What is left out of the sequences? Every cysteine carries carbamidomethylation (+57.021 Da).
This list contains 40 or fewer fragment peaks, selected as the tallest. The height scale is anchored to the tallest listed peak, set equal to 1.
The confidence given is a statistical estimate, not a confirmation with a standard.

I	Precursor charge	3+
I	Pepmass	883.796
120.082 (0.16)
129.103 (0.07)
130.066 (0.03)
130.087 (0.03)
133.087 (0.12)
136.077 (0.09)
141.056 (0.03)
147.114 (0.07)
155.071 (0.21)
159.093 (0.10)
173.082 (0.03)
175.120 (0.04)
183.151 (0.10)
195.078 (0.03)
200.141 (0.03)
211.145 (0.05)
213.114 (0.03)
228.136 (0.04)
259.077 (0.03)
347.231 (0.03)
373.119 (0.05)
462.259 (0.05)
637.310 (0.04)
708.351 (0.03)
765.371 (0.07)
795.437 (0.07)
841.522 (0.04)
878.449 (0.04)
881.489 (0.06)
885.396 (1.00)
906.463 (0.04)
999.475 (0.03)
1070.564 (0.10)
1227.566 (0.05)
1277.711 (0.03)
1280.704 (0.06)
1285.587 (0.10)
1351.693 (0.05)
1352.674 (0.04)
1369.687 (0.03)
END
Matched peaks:
* 147.114 = y1
* 347.231 = y3
* 462.259 = y4
* 795.437 = y7
* 1070.564 = y9
* 1280.704 = y11
* 1369.687 = b12
* 129.103 = y1-H2O
* 130.087 = y1-NH3
* 906.463 = y8-NH3
* 259.077 = b2-NH3
* 373.119 = b3-NH3
* 1351.693 = b12-H2O
* 1352.674 = b12-NH3
* 120.082 = imm F
* 136.077 = imm Y
Possible peptides:
  QM(+15.99)NVGTRPINLEPIFQGYIDSLK (90%)
Chemical formula: C118H189N31O36S
Calculated monoisotopic mass: 2648.3632 Da
Share of listed intensity explained: 29%
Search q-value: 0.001

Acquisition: The sample was obtained from Homo sapiens. Proximity-labelling proteomics to find proteins interacting with the Kv1.3 potassium channel in Jurkat T cells. TurboID was fused to the N or C terminus of Kv1.3, or to a C-terminal fusion lacking the PDZ-binding motif, and stably expressed. Biotinylated proteins (streptavidin pull-down) and whole-cell proteomes were compared with untransduced control cells (n=3 per group). The sample: strain: Jurkat clone E6-1; material: cells; medium: RPMI-1640 with 10% FBS. The sample was digested using trypsin. Spectra from Q Exactive. Charge deconvolution was applied to those fragments whose charge was readable.